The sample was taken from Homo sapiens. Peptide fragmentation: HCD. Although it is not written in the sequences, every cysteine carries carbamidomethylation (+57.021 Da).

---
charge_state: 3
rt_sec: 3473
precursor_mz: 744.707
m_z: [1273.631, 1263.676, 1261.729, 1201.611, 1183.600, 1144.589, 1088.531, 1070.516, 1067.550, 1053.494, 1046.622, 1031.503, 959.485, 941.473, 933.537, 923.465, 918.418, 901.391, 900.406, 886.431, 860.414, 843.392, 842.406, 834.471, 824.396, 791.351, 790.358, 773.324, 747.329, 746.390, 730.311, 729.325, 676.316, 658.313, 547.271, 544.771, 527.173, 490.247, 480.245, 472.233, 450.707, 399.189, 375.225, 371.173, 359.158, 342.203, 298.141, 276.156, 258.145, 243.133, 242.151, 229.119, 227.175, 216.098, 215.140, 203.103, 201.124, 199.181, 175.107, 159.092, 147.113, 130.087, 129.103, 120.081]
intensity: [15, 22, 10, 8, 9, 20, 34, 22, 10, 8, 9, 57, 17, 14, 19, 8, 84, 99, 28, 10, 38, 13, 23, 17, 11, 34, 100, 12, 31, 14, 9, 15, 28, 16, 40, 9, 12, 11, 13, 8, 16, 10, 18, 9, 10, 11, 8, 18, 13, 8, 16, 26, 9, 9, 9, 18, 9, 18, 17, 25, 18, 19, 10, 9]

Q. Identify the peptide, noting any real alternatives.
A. TTWTQEIVELIQNEGDVEK (confident, 99%)

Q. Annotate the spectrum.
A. [(129.103, "y1-H2O"), (130.087, "y1-NH3"), (147.113, "y1"), (159.092, "immonium W"), (175.107, "a2"), (199.181, "int. LI-CO"), (201.124, "int. VE-CO"), (203.103, "b2"), (215.140, "int. EI-CO"), (227.175, "int. LI"), (229.119, "int. VE"), (242.151, "int. IQ"), (243.133, "int. EI"), (258.145, "y2-H2O"), (276.156, "y2"), (342.203, "int. EIV"), (359.158, "int. TQE"), (371.173, "b3-H2O"), (375.225, "y3"), (450.707, "y8-H2O++"), (490.247, "y4"), (547.271, "y5"), (676.316, "y6"), (729.325, "b6-H2O"), (730.311, "b6-NH3"), (747.329, "b6"), (790.358, "y7"), (842.406, "b7-H2O"), (843.392, "b7-NH3"), (860.414, "b7"), (900.406, "y8-H2O"), (901.391, "y8-NH3"), (918.418, "y8"), (941.473, "b8-H2O"), (959.485, "b8"), (1031.503, "y9"), (1070.516, "b9-H2O"), (1088.531, "b9"), (1144.589, "y10"), (1183.600, "b10-H2O"), (1201.611, "b10"), (1273.631, "y11")]

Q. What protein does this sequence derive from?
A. Sulfotransferase 1C4 (SULT1C4, O75897), residues 58 to 76.

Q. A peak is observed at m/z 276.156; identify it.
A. Peak at m/z 276.156, assigned y2: the last 2 residues (EK), charge 1+.